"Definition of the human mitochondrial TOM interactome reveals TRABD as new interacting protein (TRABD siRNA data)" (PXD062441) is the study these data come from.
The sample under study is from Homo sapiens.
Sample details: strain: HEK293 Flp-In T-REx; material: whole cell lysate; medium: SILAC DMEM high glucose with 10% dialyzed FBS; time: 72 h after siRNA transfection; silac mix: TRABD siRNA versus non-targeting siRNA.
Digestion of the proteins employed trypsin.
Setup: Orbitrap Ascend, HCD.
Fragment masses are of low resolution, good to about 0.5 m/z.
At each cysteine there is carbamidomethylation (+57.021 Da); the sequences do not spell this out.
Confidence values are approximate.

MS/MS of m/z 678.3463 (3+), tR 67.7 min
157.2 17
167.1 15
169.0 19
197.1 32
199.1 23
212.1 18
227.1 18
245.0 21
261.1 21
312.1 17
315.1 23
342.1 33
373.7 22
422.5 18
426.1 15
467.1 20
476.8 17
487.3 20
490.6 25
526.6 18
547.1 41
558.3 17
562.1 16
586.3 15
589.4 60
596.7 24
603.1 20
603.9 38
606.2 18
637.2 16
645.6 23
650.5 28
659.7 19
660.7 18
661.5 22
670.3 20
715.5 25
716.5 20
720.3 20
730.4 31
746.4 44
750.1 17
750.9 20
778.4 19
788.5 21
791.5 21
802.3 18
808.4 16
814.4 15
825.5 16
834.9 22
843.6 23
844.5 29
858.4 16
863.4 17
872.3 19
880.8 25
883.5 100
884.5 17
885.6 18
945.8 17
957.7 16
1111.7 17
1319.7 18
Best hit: VPAPSIEDICHVLSTVCK(+8.01) [99%]
Modified residues: a heavy SILAC label on K18
Error: -2.1 ppm
Protein match: Replication factor C subunit 3 (RFC3, P40938)
Labelled peaks:
883.5 y15++
589.4 y15+++
603.9 y10-H2O++
197.1 b2
715.5 y6
315.1 y2
834.9 y14++
791.5 y13++
750.9 b14-H2O++
670.3 y11++
169.0 a2
659.7 b12++
1111.7 y9
814.4 y7